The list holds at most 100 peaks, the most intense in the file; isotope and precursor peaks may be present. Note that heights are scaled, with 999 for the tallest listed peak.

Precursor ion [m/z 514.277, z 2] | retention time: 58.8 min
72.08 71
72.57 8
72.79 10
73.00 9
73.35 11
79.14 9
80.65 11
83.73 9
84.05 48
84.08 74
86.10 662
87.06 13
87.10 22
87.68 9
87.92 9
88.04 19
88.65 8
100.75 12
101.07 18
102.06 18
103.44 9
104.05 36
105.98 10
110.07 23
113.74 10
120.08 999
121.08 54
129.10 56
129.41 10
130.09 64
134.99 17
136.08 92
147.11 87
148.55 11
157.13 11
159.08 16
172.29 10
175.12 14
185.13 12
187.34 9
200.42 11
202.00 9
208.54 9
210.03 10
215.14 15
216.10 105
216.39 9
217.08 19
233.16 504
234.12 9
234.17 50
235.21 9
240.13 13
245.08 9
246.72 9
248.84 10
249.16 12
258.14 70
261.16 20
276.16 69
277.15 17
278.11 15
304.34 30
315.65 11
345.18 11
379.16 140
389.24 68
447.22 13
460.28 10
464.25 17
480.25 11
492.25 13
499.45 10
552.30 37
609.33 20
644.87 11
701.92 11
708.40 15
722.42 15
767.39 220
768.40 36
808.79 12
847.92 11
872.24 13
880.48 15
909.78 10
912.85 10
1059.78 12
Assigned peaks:
- immonium E-H2O, 84.05
- immonium K-NH3, 84.08
- immonium L/I, 86.10
- immonium N, 87.06
- immonium L/I iso1, 87.10
- immonium E, 102.06
- immonium F, 120.08
- immonium F iso1, 121.08
- y1-H2O, 129.10
- y1-NH3, 130.09
- immonium Y, 136.08
- y1, 147.11
- int IT, 215.14
- int TN, 216.10
- a2, 233.16
- a2 iso1, 234.17
- int YI-CO, 249.16
- y2-H2O, 258.14
- b2, 261.16
- y2, 276.16
- int YI, 277.15
- int NY, 278.11
- int TNY, 379.16
- y3, 389.24
- int ITNY, 492.25
- y4, 552.30
- y6, 767.39
- y6 iso1, 768.40
- y7, 880.48
Match: FITNYIEK
Estimated confidence: favoured, 80%
Other contenders: FITNYLEK - outside chance, 20%
Leucine and isoleucine cannot be told apart here.

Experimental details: Cleaved with trypsin. MS instrument: Q Exactive.